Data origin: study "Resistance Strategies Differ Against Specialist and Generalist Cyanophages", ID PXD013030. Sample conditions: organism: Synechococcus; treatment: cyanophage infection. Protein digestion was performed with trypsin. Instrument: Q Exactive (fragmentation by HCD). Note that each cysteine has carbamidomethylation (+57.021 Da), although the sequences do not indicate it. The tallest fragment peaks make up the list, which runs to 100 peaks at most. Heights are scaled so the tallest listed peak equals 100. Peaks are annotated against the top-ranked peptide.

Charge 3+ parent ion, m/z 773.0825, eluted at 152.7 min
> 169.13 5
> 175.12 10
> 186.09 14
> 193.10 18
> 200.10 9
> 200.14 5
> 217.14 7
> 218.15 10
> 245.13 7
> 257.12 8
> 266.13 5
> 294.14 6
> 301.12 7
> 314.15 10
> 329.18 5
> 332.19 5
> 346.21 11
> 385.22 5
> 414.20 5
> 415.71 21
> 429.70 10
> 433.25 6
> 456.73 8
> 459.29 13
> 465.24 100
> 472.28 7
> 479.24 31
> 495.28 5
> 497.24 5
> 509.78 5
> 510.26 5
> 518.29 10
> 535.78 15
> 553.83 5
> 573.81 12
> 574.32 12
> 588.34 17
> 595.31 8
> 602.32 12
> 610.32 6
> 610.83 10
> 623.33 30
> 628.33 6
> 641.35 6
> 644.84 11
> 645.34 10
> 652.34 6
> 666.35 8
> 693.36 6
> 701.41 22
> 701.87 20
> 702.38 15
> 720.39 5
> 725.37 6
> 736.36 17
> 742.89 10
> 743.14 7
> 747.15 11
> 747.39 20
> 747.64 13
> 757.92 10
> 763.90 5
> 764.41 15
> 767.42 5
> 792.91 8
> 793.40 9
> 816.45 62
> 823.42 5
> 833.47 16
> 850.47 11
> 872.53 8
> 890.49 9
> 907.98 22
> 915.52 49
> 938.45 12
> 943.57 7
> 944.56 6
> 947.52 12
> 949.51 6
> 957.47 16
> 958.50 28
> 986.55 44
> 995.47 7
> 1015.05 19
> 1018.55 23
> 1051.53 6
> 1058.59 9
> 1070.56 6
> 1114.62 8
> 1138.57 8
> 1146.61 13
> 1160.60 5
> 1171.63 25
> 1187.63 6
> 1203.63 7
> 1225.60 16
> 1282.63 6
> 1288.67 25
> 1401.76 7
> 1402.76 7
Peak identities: {"y2": 218.15, "y3": 346.21, "y4": 459.29, "y5": 588.34, "y6": 701.41, "y7": 816.45, "y8": 915.52, "y9": 986.55, "y10": 1114.62, "y11": 1171.63, "y15^2+": 742.89, "b2": 245.13, "b4": 495.28, "b5": 623.33, "b6": 720.39, "b7": 833.47, "b8": 890.49, "b9": 947.52, "b10": 1018.55, "b10^2+": 509.78, "b11": 1146.61, "b11^2+": 573.81, "b12": 1203.63, "b12^2+": 602.32, "b13^2+": 666.35, "b14^2+": 701.87, "y2-18": 200.14, "y3-17": 329.18, "y12-18^2+": 641.35, "b6-18": 702.38, "b14-17^2+": 693.36, "a2": 217.14, "precursor-17^3+": 767.42, "int GGA": 186.09, "int GAQ": 257.12, "int QGQ": 314.15, "int QAVD": 414.20}
Peptide: IMIHQPLGGAQGQAVDIEIQAK
Probability: 0.99
Elemental formula: C101H169N29O31S; Calculated monoisotopic mass: 2316.2260 Da; Precursor error: -0.1 ppm; Intensity explained: 43%; Bond coverage: 18 of 21; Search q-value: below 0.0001